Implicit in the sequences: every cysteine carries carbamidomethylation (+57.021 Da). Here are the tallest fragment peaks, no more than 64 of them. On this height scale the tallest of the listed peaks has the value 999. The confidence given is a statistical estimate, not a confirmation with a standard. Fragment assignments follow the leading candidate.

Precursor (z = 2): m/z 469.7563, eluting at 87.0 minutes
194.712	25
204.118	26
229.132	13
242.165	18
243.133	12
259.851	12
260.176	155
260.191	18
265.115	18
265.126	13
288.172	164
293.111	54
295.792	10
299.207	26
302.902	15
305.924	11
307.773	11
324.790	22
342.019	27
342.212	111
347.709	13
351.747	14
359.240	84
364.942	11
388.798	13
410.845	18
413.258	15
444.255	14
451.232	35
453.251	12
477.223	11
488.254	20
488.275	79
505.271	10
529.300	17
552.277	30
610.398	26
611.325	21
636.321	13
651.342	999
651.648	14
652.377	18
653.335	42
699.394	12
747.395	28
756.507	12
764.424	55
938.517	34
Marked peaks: [(359.240, "y3 +LAR"), (488.275, "y4 +E"), (451.232, "b4"), (229.132, "y2-NH3"), (342.212, "y3-NH3")]
Candidate peptides:
1. EALHELAR (fair, 80%)
2. none of these (speculative, 20%)
Precursor neutral mass: 937.498 Da

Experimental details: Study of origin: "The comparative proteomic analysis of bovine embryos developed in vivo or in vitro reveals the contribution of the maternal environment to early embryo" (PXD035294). This one is from Bos taurus. The sample: material: pool of 4 embryos; time: 8-12 cell stage. Digestion enzyme: trypsin. Spectrometer: timsTOF.